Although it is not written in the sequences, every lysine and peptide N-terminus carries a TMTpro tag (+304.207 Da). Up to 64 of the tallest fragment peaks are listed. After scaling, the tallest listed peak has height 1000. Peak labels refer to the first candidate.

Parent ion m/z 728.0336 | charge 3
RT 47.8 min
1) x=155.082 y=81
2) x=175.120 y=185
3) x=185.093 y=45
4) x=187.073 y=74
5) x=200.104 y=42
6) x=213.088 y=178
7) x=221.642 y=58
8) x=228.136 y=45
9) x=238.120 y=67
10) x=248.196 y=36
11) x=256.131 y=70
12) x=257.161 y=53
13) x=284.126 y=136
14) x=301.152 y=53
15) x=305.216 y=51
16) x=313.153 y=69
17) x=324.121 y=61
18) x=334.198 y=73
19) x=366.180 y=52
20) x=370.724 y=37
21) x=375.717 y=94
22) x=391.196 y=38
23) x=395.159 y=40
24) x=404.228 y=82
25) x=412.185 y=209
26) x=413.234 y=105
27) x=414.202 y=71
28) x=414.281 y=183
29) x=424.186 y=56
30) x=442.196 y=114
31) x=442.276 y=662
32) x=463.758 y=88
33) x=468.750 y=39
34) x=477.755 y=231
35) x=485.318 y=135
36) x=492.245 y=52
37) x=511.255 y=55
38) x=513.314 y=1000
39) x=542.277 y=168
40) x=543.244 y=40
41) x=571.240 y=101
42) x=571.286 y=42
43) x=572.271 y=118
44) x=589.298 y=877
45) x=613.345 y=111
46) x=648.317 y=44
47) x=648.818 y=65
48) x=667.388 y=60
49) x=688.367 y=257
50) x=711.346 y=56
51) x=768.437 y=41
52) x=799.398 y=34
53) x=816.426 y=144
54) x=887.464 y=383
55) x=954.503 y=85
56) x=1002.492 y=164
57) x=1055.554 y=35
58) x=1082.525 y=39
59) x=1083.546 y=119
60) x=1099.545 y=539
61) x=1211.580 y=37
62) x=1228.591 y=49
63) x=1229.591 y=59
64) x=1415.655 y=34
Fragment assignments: 155.082 is int(PG), 175.120 is y1+, 185.093 is int(PD-CO), 187.073 is int(GE), 200.104 is int(AQ), 213.088 is int(PD), 221.642 is b1++, 228.136 is int(QV), 238.120 is int(PGT-H2O), 256.131 is int(PGT), 257.161 is b2++, 284.126 is int(PDA), 305.216 is tag ion, 313.153 is int(PGTG), 334.198 is b4++, 375.717 is b5-H2O++, 391.196 is y3+, 404.228 is b6-H2O++, 412.185 is int(PDAQ), 413.234 is b6++, 414.202 is int(DAQV), 414.281 is a1+, 442.196 is int(PGTGE), 442.276 is b1+, 468.750 is b7-H2O++, 477.755 is b7++, 485.318 is a2+, 492.245 is y4+, 511.255 is int(PDAQV), 513.314 is b2+, 542.277 is b8++, 571.240 is int(PGTGEE), 571.286 is y5-H2O+, 572.271 is y5-NH3+, 589.298 is y5+, 648.317 is b10++, 648.818 is b10++ 13C, 667.388 is b4+, 688.367 is y6+, 768.437 is b5+, 799.398 is y7-NH3+, 816.426 is y7+, 887.464 is y8+, 954.503 is b7+, 1002.492 is y9+, 1055.554 is a8+, 1082.525 is y10-NH3+, 1083.546 is b8+, 1099.545 is y10+, 1228.591 is y11+, 1229.591 is y11+ 13C
Top candidate: HAPGTGEEPDAQVPTSER - 0.99
PTMs: only the fixed ones
Chemical formula: C85[13C]7H145N25[15N]2O34
Precursor mass error: +7.6 ppm
Explained intensity: 92%
Backbone bonds with an ion: 15 of 17
Taxon: Mus musculus
Precursor neutral mass: 2181.079 Da
Order not shown by the fragments: P3-G4, S16-E17

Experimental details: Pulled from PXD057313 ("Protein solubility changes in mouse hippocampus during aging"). The material is from Mus musculus. Recorded for this sample: run type: fraction series; material: hippocampus; fraction: 12. Proteolytic enzyme: trypsin. Spectra from Orbitrap Exploris 480, fragmentation method HCD.